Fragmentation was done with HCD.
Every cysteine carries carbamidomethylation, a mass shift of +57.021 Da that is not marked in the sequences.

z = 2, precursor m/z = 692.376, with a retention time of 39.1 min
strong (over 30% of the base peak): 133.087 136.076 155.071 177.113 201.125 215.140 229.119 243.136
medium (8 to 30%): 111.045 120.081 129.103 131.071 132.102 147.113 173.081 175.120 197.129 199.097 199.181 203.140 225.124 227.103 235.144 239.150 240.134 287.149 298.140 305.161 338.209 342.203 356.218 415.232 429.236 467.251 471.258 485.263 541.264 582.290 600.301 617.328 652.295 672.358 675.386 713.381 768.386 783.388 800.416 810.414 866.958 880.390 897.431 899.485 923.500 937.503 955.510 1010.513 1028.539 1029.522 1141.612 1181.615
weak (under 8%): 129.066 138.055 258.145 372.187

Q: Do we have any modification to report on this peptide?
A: No modification to report.

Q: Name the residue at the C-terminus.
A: Leucine or isoleucine (L/I)

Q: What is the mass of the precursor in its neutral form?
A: A neutral mass of 1382.737 Da follows from (m/z − 1.00728) × 2.

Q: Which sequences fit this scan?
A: EIIEVQKDPEAL
Certainty: high

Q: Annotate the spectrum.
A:
215.14,a2
243.14,b2
800.42,y7
899.49,y8
672.36,y6
485.26,b4
429.24,y4
1028.54,y9
471.26,int VQKD
203.14,y2
955.51,b8
1141.61,y10
132.10,y1
338.21,b3-H2O
783.39,y7-NH3
298.14,int PEA
937.50,b8-H2O
342.20,int IEV
467.25,b4-H2O
1010.51,y9-H2O
225.12,b2-H2O
1181.62,b10
356.22,b3
372.19,int QKD